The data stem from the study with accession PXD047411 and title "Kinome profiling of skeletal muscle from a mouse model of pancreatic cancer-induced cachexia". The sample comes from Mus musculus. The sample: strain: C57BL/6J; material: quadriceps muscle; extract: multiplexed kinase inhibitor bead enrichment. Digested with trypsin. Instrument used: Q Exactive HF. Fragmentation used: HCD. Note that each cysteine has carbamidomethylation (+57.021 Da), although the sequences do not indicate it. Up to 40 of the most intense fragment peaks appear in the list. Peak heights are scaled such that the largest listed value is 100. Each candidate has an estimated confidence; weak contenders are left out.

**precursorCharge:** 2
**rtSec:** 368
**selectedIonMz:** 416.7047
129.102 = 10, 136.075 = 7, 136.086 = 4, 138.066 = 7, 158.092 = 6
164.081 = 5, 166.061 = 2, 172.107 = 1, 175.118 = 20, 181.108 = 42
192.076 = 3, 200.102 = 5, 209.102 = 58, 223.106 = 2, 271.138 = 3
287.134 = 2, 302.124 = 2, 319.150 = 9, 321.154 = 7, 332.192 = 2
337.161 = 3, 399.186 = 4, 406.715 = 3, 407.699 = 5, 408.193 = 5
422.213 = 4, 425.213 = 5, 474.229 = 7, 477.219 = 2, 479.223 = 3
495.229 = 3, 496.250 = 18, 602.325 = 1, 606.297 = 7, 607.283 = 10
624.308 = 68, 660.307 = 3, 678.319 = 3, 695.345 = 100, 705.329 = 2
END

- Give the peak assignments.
  175.118,y1 +R
425.213,y3 +SY
496.250,y4 +A
624.308,y5 +Q
695.345,y6 +A
209.102,b2 +HA
337.161,b3 +Q
408.193,b4 +A
495.229,b5 +S
158.092,y1-NH3
321.154,y2-NH3
479.223,y4-NH3
606.297,y5-H2O
607.283,y5-NH3
678.319,y6-NH3
319.150,b3-H2O
477.219,b5-H2O
181.108,a2
407.699,precursor-H2O++
172.107,AQ-CO internal
200.102,AQ internal
271.138,AQA internal
287.134,QAS internal
136.075,immonium Y

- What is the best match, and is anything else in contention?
  HAQASYR
Confidence: confident, 99%
Also possible: none in contention

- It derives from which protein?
  Titin (Ttn, A2ASS6), residues 33971 to 33977.